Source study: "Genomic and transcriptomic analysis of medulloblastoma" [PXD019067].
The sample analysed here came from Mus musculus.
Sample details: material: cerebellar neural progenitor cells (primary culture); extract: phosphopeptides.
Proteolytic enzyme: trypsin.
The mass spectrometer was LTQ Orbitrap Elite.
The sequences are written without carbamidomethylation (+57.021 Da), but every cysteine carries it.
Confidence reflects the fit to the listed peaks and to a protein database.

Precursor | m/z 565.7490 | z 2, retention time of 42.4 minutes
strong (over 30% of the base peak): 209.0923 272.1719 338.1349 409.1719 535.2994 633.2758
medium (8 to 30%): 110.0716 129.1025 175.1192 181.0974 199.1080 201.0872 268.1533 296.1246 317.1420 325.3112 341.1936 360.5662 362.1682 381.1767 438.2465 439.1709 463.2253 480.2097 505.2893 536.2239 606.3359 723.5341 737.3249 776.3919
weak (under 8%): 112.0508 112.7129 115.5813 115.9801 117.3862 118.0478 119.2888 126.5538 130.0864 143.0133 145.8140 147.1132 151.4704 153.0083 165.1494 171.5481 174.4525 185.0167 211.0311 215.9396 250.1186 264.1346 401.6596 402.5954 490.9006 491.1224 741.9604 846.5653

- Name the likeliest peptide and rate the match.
  EPEAAPPS(+79.97)PR
Posterior probability: 0.99

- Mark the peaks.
  m/z 175.12: y1
m/z 272.17: y2
m/z 439.17: y3
m/z 536.22: y4
m/z 633.28: y5
m/z 317.14: y5²⁺
m/z 341.19: y3-H3PO4
m/z 438.25: y4-H3PO4
m/z 535.30: y5-H3PO4
m/z 268.15: y5-H3PO4²⁺
m/z 606.34: y6-H3PO4
m/z 209.09: b2-H2O
m/z 338.13: b3-H2O
m/z 409.17: b4-H2O
m/z 480.21: b5-H2O
m/z 199.11: a2
m/z 201.09: internal-EA

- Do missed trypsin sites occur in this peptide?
  Zero.